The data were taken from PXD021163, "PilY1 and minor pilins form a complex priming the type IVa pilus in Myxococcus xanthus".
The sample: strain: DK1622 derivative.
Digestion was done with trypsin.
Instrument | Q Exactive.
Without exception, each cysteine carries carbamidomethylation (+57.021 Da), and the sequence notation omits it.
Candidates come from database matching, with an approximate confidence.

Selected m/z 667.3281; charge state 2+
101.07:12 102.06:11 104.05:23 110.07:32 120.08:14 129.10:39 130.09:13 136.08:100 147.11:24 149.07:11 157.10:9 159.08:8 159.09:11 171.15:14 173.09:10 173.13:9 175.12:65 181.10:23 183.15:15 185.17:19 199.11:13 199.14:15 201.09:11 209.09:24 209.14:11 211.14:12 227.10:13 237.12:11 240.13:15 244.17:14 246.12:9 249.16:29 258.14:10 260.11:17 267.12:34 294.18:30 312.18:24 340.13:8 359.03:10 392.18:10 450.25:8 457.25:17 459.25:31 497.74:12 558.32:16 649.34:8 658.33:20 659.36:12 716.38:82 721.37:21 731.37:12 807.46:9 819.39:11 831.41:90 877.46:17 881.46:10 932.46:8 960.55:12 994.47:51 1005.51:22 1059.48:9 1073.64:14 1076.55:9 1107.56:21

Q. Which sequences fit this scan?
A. EPLYDGTVFHR
Probability: 99%

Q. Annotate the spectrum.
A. y1 = 175.12, y2 = 312.18, y3 = 459.25, y4 = 558.32, y5 = 659.36, y6 = 716.38, y7 = 831.41, y8 = 994.47, y8++ = 497.74, y9 = 1107.56, b2 = 227.10, b2-H2O = 209.09, a1 = 102.06, a2 = 199.11, parent-H2O++ = 658.33, int. GT = 159.08, int. PL-CO = 183.15, int. PL = 211.14, int. GTV-H2O = 240.13, int. GTV = 258.14, int. LYD = 392.18, imm H = 110.07, imm F = 120.08, imm Y = 136.08

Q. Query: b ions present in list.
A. b2.

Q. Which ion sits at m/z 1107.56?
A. m/z 1107.56: y9, the last 9 residues (LYDGTVFHR), charge 1+.

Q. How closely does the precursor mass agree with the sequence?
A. The error is -3.4 ppm, given a calculated m/z of 667.3304.

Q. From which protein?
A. Peptidyl-prolyl cis-trans isomerase (MXAN_3763, Q1D5X8), residues 120 to 130.